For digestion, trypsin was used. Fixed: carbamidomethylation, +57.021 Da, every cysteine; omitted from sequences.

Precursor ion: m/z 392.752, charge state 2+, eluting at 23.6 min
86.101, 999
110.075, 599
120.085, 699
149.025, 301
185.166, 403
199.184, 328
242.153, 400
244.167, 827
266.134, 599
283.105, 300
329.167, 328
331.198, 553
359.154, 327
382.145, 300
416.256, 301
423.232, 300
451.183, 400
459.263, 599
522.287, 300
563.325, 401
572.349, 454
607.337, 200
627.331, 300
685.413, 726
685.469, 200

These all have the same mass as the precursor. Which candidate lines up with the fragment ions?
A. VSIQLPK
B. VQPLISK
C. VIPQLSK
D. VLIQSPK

Choice D (VLIQSPK).

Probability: 0.99
Fragment ions: 244.167 [y2], 331.198 [y3], 459.263 [y4], 572.349 [y5], 685.413 [y6], 185.166 [a2]